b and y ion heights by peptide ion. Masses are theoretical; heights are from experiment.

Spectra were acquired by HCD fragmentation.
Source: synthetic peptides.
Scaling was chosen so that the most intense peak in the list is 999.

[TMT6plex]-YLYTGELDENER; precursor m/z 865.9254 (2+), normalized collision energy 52
175.119 [679](y1) 304.162 [100](y2) 393.234 [999](b1) 418.204 [150](y3) 506.318 [470](b2) 547.247 [190](y4)
669.381 [160](b3) 770.429 [60](b4) 827.450 [60](b5) 956.493 [20](b6)

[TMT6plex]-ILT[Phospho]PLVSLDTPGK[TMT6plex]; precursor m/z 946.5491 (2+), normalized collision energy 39
343.254 [769](b1) 376.276 [340](y1) 433.297 [70](y2) 456.338 [400](b2) 530.350 [999](y3) 631.398 [719](y4)
746.425 [170](y5) 847.489 [20](b5) 859.509 [80](y6) 946.541 [500](y7) 1045.609 [90](y8) 1158.693 [30](y9)
1255.746 [270](y10)

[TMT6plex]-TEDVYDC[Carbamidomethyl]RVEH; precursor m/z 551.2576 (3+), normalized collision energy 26
156.077 [340](y1) 285.119 [40](y2) 350.663 [480](y5^2+) 408.177 [40](y6^2+) 460.260 [30](b2) 489.709 [110](y7^2+)
539.243 [180](y8^2+) 575.287 [450](b3) 634.793 [80](b8^2+) 674.356 [310](b4) 684.327 [100](b9^2+) 700.320 [60](y5)
748.848 [999](b10^2+) 815.346 [210](y6) 837.419 [40](b5) 952.446 [440](b6) 978.410 [100](y7)

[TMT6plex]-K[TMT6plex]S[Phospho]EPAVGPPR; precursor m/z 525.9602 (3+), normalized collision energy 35
175.119 [180](y1) 272.172 [20](y2) 294.218 [340](b1^2+) 347.206 [60](y7^2+) 369.224 [90](y3) 377.717 [400](b2^2+)
426.246 [220](y4) 442.238 [629](b3^2+) 575.817 [110](b6^2+) 587.428 [30](b1) 596.352 [60](y6) 604.328 [380](b7^2+)
693.404 [999](y7) 701.381 [50](b9^2+) 822.447 [200](y8)

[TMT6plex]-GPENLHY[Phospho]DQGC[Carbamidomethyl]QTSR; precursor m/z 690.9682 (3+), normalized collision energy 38
175.119 [559](y1) 262.151 [120](y2) 287.192 [140](b1) 439.240 [340](b6^2+) 513.287 [350](b3) 560.755 [320](b7^2+)
618.268 [340](b8^2+) 627.330 [999](b4) 651.288 [90](y5) 666.245 [350](y10^2+) 682.298 [240](b9^2+) 708.309 [270](y6)
740.414 [979](b5) 836.368 [320](y7) 951.395 [420](y8) 1194.425 [430](y9) 1331.483 [100](y10)

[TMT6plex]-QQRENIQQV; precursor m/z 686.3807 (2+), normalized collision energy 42
118.086 [96](y1) 246.145 [96](y2) 358.229 [414](b1) 374.203 [21](y3) 386.219 [191](b4^2+) 443.241 [999](b5^2+)
443.741 [319](y7^2+) 486.287 [670](b2) 487.287 [64](y4) 499.783 [244](b6^2+) 563.812 [786](b7^2+) 627.841 [244](b8^2+)
642.388 [64](b3) 771.431 [74](b4) 885.474 [255](b5) 886.474 [128](y7) 998.558 [149](b6) 1014.533 [85](y8)
1126.617 [149](b7)

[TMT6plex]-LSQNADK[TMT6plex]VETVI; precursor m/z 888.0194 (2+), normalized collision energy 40
231.170 [140](y2) 343.254 [999](b1) 430.286 [310](b2) 558.345 [280](b3) 608.359 [450](b7^2+) 657.893 [260](b8^2+)
672.388 [260](b4) 673.380 [60](y10^2+) 722.414 [669](b9^2+) 743.425 [150](b5) 772.938 [280](b10^2+) 822.472 [80](b11^2+)
858.452 [699](b6) 917.587 [180](y6) 1032.614 [80](y7) 1103.651 [40](y8) 1215.710 [40](b7) 1217.694 [30](y9)
1432.785 [30](y11)

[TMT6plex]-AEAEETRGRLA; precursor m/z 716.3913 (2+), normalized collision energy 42
203.139 [131](y2) 301.207 [723](b1) 337.209 [79](y6^2+) 359.240 [276](y3) 416.262 [697](y4) 430.250 [999](b2)
466.251 [118](y8^2+) 501.287 [408](b3) 501.770 [237](y9^2+) 508.764 [105](b7^2+) 566.291 [66](y10^2+) 572.363 [145](y5)
615.325 [657](b9^2+) 630.330 [986](b4) 671.867 [197](b10^2+) 673.410 [513](y6) 759.372 [855](b5) 802.453 [250](y7)
860.420 [223](b6) 931.496 [79](y8) 1002.533 [237](y9) 1016.521 [158](b7) 1073.542 [158](b8)

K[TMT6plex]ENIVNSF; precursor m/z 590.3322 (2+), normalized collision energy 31
166.086 [120](y1) 253.118 [210](y2) 357.721 [100](b4^2+) 367.161 [60](y3) 407.255 [20](b5^2+) 464.277 [30](b6^2+)
487.308 [180](b2) 507.793 [80](b7^2+) 601.351 [919](b3) 714.435 [999](b4) 813.503 [709](b5) 927.546 [260](b6)

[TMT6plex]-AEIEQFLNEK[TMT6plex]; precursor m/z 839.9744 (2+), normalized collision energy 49
301.207 [500](b1) 376.276 [150](y1) 430.250 [999](b2) 505.318 [50](y2) 543.334 [270](b3) 619.361 [60](y3)
672.377 [370](b4) 732.445 [30](y4) 800.435 [180](b5) 879.514 [10](y5) 947.504 [30](b6)